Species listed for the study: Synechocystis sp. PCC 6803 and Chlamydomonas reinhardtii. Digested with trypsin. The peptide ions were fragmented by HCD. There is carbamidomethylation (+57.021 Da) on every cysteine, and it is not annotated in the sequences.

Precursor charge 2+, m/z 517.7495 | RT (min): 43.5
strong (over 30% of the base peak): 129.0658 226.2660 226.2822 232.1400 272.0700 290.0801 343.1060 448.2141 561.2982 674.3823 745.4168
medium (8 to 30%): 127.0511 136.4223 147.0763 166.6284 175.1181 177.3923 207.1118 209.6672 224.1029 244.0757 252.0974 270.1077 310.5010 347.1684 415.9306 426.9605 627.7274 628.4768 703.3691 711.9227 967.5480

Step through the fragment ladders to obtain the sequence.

Precursor (2+) at m/z 517.7495: neutral mass 1033.484 Da.

The y-ion series, read from the C-terminus, with a start of 19.018 (water plus a proton):
y1 175.1181: +156.1003 = R
y2 232.1400: +57.0219 = G
y3 347.1684: +115.0284 = D
y4 448.2141: +101.0457 = T
y5 561.2982: +113.0841 = L/I
y6 674.3823: +113.0841 = L/I
y7 745.4168: +71.0345 = A
Remaining mass between the last y ion and MH+: 289.07 = tentatively C(+57.02) + E, order unknown

Reading, N- to C-terminus: (289.07 Da)ALLTDGR (unresolved stretches are given as masses). Any L could be I.

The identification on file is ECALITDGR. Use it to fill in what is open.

EC[Carbamidomethyl] accounts for the 289.07 gap (calc. 289.073).
Total: 1033.486 Da calculated, 1033.484 Da from the precursor.

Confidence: 0.99
Fragment assignments: 175.1181 -> y(1), 232.1400 -> y(2), 272.0700 -> b(2)-H2O, 290.0801 -> b(2), 343.1060 -> b(3)-H2O, 347.1684 -> y(3), 448.2141 -> y(4), 561.2982 -> y(5), 674.3823 -> y(6), 745.4168 -> y(7)